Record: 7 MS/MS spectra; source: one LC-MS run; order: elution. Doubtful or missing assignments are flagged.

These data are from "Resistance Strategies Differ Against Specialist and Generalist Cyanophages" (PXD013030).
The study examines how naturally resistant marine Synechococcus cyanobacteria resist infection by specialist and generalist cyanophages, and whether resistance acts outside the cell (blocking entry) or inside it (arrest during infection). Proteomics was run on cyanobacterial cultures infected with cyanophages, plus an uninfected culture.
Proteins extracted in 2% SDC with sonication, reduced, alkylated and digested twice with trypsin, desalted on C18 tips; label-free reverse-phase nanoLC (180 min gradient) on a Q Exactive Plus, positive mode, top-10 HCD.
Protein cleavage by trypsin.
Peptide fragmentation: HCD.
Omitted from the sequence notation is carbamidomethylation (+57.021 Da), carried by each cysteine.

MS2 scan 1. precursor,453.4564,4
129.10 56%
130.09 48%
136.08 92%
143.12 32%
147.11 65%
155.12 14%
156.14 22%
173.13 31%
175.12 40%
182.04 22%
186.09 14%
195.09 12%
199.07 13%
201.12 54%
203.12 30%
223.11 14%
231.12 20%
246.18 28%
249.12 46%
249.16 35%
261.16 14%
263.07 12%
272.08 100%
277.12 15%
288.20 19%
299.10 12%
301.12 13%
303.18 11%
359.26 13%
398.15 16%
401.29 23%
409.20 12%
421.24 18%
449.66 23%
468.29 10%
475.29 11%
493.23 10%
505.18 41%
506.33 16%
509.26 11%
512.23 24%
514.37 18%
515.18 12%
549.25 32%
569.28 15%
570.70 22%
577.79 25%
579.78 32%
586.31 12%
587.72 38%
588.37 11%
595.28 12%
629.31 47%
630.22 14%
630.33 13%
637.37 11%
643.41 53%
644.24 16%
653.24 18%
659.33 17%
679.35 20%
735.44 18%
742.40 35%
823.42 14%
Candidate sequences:
1. FEGCYHGHADMFLVK, probability 99%
Fragment matches: 129.10 is y1-H2O, 130.09 is y1-NH3, 136.08 is imm. Y, 147.11 is y1, 246.18 is y2, 249.12 is a2, 277.12 is b2, 359.26 is y3, 493.23 is y12^3+, 506.33 is y4, 509.26 is y9^2+, 512.23 is y13^3+, 569.28 is y10-NH3^2+, 577.79 is y10^2+, 587.72 is b10^2+, 637.37 is y5, 644.24 is b11-H2O^2+, 653.24 is b11^2+

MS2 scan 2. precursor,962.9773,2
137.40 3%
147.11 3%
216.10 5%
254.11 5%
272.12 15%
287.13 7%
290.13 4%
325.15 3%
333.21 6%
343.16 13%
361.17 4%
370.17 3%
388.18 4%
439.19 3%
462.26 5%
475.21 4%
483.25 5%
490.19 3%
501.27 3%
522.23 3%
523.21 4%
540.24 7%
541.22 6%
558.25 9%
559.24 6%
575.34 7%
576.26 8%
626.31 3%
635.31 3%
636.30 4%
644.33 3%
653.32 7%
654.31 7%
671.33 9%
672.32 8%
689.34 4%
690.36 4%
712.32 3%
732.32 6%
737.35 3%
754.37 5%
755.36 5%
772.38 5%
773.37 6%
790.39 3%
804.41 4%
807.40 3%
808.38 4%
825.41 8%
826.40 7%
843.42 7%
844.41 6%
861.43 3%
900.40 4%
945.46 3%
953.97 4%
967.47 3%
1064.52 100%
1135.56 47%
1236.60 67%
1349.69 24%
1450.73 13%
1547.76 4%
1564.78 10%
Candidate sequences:
1. STTANTLTAPYNDLESVK, probability 99%
Fragment matches: 147.11 is y1, 216.10 is int(NT), 272.12 is b3-H2O, 287.13 is int(TAN), 290.13 is b3, 333.21 is y3, 343.16 is b4-H2O, 361.17 is b4, 388.18 is int(TTAN), 462.26 is y4, 475.21 is b5, 490.19 is int(PYND), 558.25 is b6-H2O, 559.24 is b6-NH3, 575.34 is y5, 576.26 is b6, 671.33 is b7-H2O, 672.32 is b7-NH3, 689.34 is b7, 690.36 is y6, 732.32 is int(PYNDLE), 772.38 is b8-H2O, 773.37 is b8-NH3, 790.39 is b8, 804.41 is y7, 843.42 is b9-H2O, 861.43 is b9, 953.97 is p-H2O^2+, 967.47 is y8, 1064.52 is y9, 1135.56 is y10, 1236.60 is y11, 1349.69 is y12, 1450.73 is y13, 1547.76 is y14-NH3, 1564.78 is y14

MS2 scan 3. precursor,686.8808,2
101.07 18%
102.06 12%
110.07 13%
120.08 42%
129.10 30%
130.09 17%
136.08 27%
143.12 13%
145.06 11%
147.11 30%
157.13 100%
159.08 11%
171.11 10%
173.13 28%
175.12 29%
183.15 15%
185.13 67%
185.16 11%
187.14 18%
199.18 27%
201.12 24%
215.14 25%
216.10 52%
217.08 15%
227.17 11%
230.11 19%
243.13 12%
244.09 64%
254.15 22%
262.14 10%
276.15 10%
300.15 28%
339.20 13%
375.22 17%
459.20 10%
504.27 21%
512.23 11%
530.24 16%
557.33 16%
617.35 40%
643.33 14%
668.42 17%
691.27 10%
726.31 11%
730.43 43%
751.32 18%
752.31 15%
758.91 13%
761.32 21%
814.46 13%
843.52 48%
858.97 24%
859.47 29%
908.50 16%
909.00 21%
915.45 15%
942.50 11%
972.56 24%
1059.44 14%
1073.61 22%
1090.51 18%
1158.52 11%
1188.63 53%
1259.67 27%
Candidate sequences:
1. LADTELILEVEK, probability 99%
Fragment matches: 102.06 is imm. E, 129.10 is y1-H2O, 130.09 is y1-NH3, 147.11 is y1, 157.13 is a2, 185.13 is b2, 276.15 is y2, 300.15 is b3, 375.22 is y3, 459.20 is int(DTEL), 504.27 is y4, 512.23 is b5-H2O, 530.24 is b5, 617.35 is y5, 643.33 is b6, 730.43 is y6, 843.52 is y7, 972.56 is y8, 1073.61 is y9, 1188.63 is y10, 1259.67 is y11

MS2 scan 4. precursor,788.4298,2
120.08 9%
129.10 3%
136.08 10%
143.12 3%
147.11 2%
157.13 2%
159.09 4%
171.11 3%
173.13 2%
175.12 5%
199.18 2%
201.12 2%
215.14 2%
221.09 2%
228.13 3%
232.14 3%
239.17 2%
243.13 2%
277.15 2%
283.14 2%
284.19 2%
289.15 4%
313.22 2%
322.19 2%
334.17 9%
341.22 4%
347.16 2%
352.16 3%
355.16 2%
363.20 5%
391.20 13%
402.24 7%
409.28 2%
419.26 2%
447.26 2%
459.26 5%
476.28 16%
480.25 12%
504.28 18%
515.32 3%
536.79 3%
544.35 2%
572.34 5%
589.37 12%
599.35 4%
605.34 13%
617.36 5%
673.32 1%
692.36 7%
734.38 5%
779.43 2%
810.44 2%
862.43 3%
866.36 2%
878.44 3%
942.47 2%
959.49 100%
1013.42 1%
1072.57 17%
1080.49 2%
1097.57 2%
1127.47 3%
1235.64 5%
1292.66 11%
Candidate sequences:
1. LGIGYLPQEPSVFR, probability 50%
2. LGLGYLPQEPSVFR, probability 50%
Fragment matches under the best match: 120.08 is imm. F, 136.08 is imm. Y, 143.12 is a2, 171.11 is b2, 175.12 is y1, 228.13 is int(GIG), 277.15 is int(YL), 284.19 is b3, 313.22 is a4, 322.19 is y2, 334.17 is int(IGY), 341.22 is b4, 355.16 is int(PQE), 391.20 is int(GIGY), 447.26 is int(IGYL), 476.28 is a5, 480.25 is y8^2+, 504.28 is b5, 536.79 is y9^2+, 589.37 is a6, 599.35 is b6-H2O, 605.34 is y5, 617.36 is b6, 734.38 is y6, 862.43 is y7, 942.47 is y8-NH3, 959.49 is y8, 1072.57 is y9, 1235.64 is y10, 1292.66 is y11

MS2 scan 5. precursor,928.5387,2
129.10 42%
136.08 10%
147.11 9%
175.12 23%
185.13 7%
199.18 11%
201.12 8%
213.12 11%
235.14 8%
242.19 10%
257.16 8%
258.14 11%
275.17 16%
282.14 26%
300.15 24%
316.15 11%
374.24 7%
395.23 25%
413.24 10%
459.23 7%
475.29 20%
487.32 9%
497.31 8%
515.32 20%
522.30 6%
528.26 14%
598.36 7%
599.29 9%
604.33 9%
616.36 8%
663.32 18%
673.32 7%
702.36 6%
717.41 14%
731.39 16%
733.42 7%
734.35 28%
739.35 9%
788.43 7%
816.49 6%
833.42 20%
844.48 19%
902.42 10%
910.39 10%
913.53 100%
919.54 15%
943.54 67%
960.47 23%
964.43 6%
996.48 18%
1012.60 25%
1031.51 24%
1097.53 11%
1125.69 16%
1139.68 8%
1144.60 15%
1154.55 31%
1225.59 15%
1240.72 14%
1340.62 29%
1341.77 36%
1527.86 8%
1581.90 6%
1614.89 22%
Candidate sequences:
1. KISSVTDLVPVLETVQK, probability 99%
Fragment matches: 129.10 is y1-H2O, 147.11 is y1, 201.12 is int(IS), 242.19 is b2, 257.16 is y2-H2O, 258.14 is y2-NH3, 275.17 is y2, 316.15 is int(VTD), 374.24 is y3, 475.29 is y4, 487.32 is a5, 497.31 is b5-H2O, 515.32 is b5, 604.33 is y5, 616.36 is b6, 717.41 is y6, 731.39 is b7, 844.48 is b8, 913.53 is y8, 919.54 is p-H2O^2+, 943.54 is b9, 1012.60 is y9, 1125.69 is y10, 1139.68 is b11, 1240.72 is y11, 1341.77 is y12, 1527.86 is y14, 1581.90 is b15, 1614.89 is y15

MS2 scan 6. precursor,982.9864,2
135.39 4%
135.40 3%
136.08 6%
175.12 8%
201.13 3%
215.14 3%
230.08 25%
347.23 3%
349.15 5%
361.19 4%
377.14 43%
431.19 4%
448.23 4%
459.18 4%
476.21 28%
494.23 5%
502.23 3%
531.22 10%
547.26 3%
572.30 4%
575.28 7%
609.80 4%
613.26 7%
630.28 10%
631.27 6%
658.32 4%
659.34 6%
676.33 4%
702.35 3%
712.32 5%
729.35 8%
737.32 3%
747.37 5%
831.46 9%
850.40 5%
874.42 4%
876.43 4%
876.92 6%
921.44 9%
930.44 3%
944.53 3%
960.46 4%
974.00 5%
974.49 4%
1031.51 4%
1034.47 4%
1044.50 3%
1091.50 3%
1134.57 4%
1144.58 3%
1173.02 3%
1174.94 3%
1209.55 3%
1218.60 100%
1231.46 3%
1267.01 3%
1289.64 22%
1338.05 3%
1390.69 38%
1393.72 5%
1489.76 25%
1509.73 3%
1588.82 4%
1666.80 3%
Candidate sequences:
1. DNFVVTAPSIALNEGFDR, probability 99%
Fragment matches: 230.08 is b2, 349.15 is a3, 361.19 is int(NFV), 377.14 is b3, 459.18 is b4-NH3, 476.21 is b4, 494.23 is y4, 575.28 is b5, 609.80 is y11^2+, 658.32 is b6-H2O, 676.33 is b6, 729.35 is b7-H2O, 737.32 is y6, 747.37 is b7, 850.40 is y7, 921.44 is y8, 1218.60 is y11, 1289.64 is y12, 1390.69 is y13, 1489.76 is y14, 1588.82 is y15

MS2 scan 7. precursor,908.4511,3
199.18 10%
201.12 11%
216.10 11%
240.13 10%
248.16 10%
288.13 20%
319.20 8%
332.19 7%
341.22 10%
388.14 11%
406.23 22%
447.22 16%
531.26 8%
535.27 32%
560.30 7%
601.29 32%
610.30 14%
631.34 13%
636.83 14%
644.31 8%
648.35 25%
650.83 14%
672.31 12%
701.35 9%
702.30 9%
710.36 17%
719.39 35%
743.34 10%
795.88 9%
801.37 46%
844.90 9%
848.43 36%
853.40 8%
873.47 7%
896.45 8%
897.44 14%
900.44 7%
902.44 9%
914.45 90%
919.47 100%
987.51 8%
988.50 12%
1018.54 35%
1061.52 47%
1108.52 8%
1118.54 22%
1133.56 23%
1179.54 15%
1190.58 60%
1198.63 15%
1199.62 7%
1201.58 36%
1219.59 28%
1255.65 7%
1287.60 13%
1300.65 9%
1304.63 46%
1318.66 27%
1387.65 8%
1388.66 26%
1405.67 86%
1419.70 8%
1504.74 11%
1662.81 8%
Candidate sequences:
1. KQTGGDDVLFGTVTNGDVAEAIESATK, probability 99%
Fragment matches: 201.12 is int(TV), 216.10 is int(TN), 240.13 is b2-NH3, 248.16 is y2, 319.20 is y3, 388.14 is int(TNGD), 406.23 is y4, 531.26 is b10^2+, 535.27 is y5, 601.29 is b12-H2O^2+, 610.30 is b12^2+, 644.31 is y13-NH3^2+, 648.35 is y6, 650.83 is b13-H2O^2+, 701.35 is b14-H2O^2+, 702.30 is b7, 710.36 is b14^2+, 719.39 is y7, 795.88 is b16^2+, 801.37 is b8, 848.43 is y8, 853.40 is b17^2+, 896.45 is b9-H2O, 902.44 is p-H2O^3+, 914.45 is b9, 919.47 is y9, 1018.54 is y10, 1061.52 is b10, 1118.54 is b11, 1133.56 is y11, 1190.58 is y12, 1201.58 is b12-H2O, 1219.59 is b12, 1287.60 is y13-NH3, 1300.65 is b13-H2O, 1304.63 is y13, 1318.66 is b13, 1387.65 is y14-H2O, 1388.66 is y14-NH3, 1405.67 is y14, 1419.70 is b14, 1504.74 is y15, 1662.81 is y17